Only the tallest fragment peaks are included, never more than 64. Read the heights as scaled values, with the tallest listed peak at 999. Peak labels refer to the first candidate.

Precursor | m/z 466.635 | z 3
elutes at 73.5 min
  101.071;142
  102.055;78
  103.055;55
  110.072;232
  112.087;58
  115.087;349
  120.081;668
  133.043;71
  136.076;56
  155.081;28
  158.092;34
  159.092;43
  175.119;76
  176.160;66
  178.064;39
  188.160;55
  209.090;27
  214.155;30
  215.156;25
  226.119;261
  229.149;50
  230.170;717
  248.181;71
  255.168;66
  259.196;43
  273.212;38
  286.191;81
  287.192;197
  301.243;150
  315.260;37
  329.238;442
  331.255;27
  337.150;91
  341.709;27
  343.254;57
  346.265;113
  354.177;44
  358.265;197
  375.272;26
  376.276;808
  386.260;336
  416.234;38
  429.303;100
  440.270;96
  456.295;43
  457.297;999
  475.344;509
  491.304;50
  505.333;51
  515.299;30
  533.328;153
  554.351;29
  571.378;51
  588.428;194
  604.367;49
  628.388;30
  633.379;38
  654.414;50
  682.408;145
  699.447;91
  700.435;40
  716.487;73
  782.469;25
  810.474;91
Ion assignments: y(1) at 376.276, y(2) at 475.344, y(3) at 588.428, y(4) at 716.487, b(1) at 329.238, b(2) at 457.297, b(3) at 554.351, b(4) at 682.408, b(5) at 810.474, y(1)-H2O at 358.265, b(2)-NH3 at 440.270, a(1) at 301.243, a(2) at 429.303, a(4) at 654.414, a(5) at 782.469, prec^2+ at 699.447, internal QP at 226.119, internal QPQ at 354.177, imm. Q at 101.071, whole tag at 230.170
Top candidate: [TMT6plex]-VQPQQLVK[TMT6plex] 0.99
Formula: C58[13C]8H114N14[15N]2O16
Monoisotopic mass: 1396.8808 Da
Intensity explained: 57%
Backbone bonds with an ion: 7 of 7
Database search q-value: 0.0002
Protein match: Inter-alpha-trypsin inhibitor heavy chain 4 (ITIH4, A0A8C0M760)
Residues: 237-244
Taxon: Canis lupus
Measured neutral mass: 1396.883 Da
Stretches of unproven order: none

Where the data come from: The sample was obtained from Canis lupus familiaris. Experimental condition: material: blood plasma. Cleavage enzyme: trypsin. The instrument used was Q Exactive Plus.